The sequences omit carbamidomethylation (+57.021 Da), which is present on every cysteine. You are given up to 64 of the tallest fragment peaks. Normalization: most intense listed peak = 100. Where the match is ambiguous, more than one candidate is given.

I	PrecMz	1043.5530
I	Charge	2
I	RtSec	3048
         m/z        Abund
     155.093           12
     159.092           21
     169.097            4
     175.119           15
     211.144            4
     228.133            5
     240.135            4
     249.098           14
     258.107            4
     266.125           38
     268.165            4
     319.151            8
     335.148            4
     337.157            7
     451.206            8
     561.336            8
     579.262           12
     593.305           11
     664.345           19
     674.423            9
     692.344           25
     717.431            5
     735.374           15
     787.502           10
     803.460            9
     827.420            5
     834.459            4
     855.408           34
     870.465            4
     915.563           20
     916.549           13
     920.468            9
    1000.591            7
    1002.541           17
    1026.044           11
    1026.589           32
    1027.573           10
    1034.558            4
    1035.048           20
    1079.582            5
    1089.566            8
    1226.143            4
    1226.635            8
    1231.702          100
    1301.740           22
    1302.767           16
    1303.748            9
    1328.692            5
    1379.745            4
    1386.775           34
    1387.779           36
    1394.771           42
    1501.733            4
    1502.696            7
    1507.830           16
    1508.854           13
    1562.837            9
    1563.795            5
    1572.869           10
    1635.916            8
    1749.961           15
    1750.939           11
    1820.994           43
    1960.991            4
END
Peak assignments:
y1 175.119
y7 803.460
y8 916.549
y11 1231.702
y12 1394.771
y13 1507.830
y14 1635.916
y15 1749.961
y16 1820.994
b2 266.125
b3 337.157
b4 451.206
b5 579.262
b6 692.344
b7 855.408
b2-NH3 249.098
b3-H2O 319.151
a7 827.420
parent-H2O^2+ 1034.558
parent-NH3^2+ 1035.048
Best candidate: HQANQLYPFAISLIESVR (99%)
Molecular formula: C95H148N26O27; Calculated mass: 2085.1007 Da; Error: -4.4 ppm; Intensity explained: 48%; Backbone bonds with an ion: 9 of 17; From protein: Cytoplasmic dynein 1 heavy chain 1 (DYNC1H1, Q14204)

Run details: In terms of species, the sample is from Homo sapiens. Fragment ions were generated by HCD.